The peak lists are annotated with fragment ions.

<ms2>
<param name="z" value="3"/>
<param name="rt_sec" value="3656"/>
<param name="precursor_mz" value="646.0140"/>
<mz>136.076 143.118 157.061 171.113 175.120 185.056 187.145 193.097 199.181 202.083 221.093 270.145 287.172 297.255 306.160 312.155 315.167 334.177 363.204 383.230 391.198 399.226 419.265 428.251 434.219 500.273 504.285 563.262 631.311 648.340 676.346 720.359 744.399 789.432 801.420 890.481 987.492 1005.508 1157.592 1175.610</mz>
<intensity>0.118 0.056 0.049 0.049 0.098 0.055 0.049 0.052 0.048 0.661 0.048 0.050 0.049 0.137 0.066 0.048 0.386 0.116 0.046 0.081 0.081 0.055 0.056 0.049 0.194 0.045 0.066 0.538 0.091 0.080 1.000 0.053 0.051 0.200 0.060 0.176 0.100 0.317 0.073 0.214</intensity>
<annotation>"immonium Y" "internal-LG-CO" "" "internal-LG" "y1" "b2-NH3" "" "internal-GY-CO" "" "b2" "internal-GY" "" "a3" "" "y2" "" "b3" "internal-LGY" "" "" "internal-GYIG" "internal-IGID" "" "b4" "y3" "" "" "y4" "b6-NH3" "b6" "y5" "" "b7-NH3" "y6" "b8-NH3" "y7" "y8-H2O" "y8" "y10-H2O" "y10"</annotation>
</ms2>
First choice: SNLLGYIGIDTIIEQMR [99%]
Modified residues: none | Elemental formula: C85H142N22O27S | Calculated monoisotopic mass: 1935.0135 Da | Precursor error: +3.4 ppm | Intensity explained: 87% | Source protein: Neuronal-specific septin-3 (SEPTIN3, Q9UH03) | Protein positions: 36-52 | Organism: Homo sapiens | Measured neutral mass: 1935.020 Da | Order taken from the database: S1-N2, G5-Y6, G8-I9

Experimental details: Biological source: Homo sapiens. Ions fragmented via HCD.